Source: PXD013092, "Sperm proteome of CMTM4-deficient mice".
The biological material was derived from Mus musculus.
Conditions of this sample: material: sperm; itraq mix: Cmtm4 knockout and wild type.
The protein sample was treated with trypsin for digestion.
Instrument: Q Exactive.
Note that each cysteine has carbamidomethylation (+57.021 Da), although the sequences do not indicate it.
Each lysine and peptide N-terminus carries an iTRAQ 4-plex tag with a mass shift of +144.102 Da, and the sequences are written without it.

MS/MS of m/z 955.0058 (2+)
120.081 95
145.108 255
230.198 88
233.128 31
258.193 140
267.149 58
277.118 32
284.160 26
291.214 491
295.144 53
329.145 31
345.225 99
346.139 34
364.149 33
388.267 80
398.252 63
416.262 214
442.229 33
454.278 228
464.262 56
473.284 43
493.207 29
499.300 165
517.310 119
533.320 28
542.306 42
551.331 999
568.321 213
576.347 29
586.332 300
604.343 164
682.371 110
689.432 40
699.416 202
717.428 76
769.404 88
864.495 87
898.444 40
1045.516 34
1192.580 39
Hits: {"ISATSIFFESMPYK": "99%"}
Calculated mass: 1907.9947 Da | Precursor error: +1.3 ppm
Assignments: immonium F = 120.081, tag ion = 145.108, a1 = 230.198, b1 = 258.193, FF-CO internal = 267.149, FE internal = 277.118, y1 = 291.214, FF internal = 295.144, b2 = 345.225, FES-H2O internal = 346.139, FES internal = 364.149, a3 = 388.267, b3-H2O = 398.252, b3 = 416.262, y2 = 454.278, b4-H2O = 499.300, b4 = 517.310, y3-H2O = 533.320, y3 = 551.331, a5 = 576.347, b5-H2O = 586.332, b5 = 604.343, y4 = 682.371, a6 = 689.432, b6-H2O = 699.416, b6 = 717.428, y5 = 769.404, b7 = 864.495, y6 = 898.444, y7 = 1045.516, y8 = 1192.580